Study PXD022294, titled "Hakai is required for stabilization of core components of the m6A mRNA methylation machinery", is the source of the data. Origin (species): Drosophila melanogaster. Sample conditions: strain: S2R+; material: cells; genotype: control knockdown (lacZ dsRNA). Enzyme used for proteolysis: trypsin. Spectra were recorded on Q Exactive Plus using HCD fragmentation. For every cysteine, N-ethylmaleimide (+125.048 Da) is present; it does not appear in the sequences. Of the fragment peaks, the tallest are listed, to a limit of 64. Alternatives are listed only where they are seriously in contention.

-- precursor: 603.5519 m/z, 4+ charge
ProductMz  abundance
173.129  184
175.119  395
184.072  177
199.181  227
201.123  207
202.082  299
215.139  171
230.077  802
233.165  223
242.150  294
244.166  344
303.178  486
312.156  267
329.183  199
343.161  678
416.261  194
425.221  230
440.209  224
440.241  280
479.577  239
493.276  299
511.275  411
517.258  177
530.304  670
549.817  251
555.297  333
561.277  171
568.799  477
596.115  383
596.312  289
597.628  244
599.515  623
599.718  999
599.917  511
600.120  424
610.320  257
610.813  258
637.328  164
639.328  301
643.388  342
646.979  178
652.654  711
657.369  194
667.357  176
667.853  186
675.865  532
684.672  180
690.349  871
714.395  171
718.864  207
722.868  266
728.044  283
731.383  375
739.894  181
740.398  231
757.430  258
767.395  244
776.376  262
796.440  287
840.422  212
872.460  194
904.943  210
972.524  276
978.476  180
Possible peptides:
1) NDILFEKDYHAGLQQQAHQR 99%
Modified residues: none
Molecular formula: C105H159N33O33
Monoisotopic mass: 2410.1778 Da
Explained intensity: 40%
From protein: Paired amphipathic helix protein Sin3a (Sin3A, A0A0B4K765)
Protein's organism: Drosophila melanogaster
Order not fixed by the main ion series: N1-D2, A11-Q14
Peak assignments:
690.35  y17^3
230.08  b2
652.65  y16^3
343.16  b3
303.18  y2
568.80  y10^2
511.28  y4
175.12  y1
639.33  y5
202.08  a2
242.15  int. AGL
728.04  y18^3
440.24  y3
776.38  y13^2
767.40  y6
479.58  y12^3
425.22  y11^3
840.42  y14^2
904.94  y15^2
718.86  y12^2
978.48  y16^2
637.33  y11^2